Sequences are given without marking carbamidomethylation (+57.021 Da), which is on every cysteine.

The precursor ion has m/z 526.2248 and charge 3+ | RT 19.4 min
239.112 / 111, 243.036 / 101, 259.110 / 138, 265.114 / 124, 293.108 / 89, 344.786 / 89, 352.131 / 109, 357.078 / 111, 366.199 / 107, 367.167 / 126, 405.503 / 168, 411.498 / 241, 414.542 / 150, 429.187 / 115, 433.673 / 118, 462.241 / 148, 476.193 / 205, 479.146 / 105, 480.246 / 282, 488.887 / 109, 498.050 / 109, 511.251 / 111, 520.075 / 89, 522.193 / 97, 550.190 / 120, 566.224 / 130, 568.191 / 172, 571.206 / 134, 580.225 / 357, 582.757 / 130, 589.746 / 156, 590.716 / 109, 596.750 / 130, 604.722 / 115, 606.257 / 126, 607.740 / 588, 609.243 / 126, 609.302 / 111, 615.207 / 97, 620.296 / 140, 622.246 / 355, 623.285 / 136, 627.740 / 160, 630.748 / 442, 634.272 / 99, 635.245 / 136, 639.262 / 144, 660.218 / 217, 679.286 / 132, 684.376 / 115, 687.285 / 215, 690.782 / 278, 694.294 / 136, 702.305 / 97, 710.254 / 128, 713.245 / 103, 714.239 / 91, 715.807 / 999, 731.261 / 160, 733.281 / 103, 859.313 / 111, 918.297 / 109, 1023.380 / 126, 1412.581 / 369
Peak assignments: b2 293.108; b5 660.218; b6 731.261; b10 2+ 580.225; b11 2+ 630.748; b12 2+ 687.285; b13 2+ 715.807; y6-NH3 609.302; y12-NH3 2+ 634.272; b6-H2O 713.245; b13-H2O 1412.581; a2 265.114; internal-YGAH 429.187
Best candidate: YEDHDAYGAHTLGQ (confident)
PTMs: none | Intensity explained: 31% | Backbone bonds with an ion: 7 of 13 | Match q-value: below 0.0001 | Protein match: Vitamin B12 receptor (CCNA_01826, A0A0H3C7I0) | Position in protein: 396-409 | Species: Caulobacter vibrioides | Stretches of unproven order: Y1-E2, D3-D5, Y7-H10

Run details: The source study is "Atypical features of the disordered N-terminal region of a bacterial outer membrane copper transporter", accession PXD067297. The biological source of the sample is Caulobacter vibrioides NA1000. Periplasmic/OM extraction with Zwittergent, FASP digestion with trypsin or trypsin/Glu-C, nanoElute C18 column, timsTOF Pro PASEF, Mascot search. The sample: strain: NA1000; medium: PYE. Cleavage enzyme: trypsin. Spectra from timsTOF Pro.